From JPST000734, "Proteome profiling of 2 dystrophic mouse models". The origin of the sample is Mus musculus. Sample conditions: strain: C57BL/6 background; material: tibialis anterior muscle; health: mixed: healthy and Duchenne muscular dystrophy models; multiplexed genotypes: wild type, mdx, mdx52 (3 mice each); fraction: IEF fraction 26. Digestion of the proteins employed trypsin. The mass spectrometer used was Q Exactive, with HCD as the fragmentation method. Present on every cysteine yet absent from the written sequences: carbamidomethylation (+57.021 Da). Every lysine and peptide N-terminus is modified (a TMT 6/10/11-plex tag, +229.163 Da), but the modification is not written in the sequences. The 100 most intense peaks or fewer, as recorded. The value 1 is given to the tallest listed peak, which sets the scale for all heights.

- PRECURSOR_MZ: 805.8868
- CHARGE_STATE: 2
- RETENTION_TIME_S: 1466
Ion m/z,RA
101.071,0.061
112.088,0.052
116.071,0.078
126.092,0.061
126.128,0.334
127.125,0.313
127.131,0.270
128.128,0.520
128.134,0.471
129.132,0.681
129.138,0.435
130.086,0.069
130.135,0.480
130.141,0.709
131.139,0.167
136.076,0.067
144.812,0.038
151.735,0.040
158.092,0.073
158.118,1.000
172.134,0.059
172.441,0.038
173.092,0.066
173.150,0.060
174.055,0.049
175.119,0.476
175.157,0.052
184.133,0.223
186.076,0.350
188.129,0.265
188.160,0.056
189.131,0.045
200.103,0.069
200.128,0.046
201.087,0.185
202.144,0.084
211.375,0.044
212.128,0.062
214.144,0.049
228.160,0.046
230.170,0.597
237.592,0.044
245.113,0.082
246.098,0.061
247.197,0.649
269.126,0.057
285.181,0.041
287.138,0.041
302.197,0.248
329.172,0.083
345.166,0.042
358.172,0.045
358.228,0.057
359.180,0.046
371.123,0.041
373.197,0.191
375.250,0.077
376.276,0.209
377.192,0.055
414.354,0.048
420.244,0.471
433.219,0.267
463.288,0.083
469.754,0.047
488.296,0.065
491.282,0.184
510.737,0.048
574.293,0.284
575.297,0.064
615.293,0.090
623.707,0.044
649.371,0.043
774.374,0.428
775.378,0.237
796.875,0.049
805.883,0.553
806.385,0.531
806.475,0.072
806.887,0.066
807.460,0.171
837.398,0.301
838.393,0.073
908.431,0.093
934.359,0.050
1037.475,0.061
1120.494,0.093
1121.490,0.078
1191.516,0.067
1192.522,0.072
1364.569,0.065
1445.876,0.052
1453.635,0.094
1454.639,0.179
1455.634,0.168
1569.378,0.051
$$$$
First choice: W[Trp->Kynurenin]ASSGDAEAQAER, 90%
Bond coverage: 6 of 12
Organism: Mus musculus
Observed mass: 1609.759 Da
What each peak is: 175.119 is y1, 574.293 is y5, 774.374 is y7, 1120.494 is y11, 1191.516 is y12, 420.244 is b1, 491.282 is b2, 837.398 is b6, 908.431 is b7, 1037.475 is b8, 158.092 is y1-NH3, 287.138 is y2-NH3, 358.172 is y3-NH3, 463.288 is a2, 796.875 is parent-H2O^2, 805.883 is parent^2, 101.071 is Imm-Q, 112.088 is Imm-R-NH3, 230.170 is whole tag, 126.128 is reporter, 127.125 is reporter, 127.131 is reporter, 128.128 is reporter, 128.134 is reporter, 129.132 is reporter, 129.138 is reporter, 130.135 is reporter, 130.141 is reporter, 131.139 is reporter, 575.297 is y5 isotope, 775.378 is y7 isotope, 806.385 is parent^2 isotope, 806.887 is parent^2 2nd isotope, 1121.490 is y11 isotope, 1192.522 is y12 isotope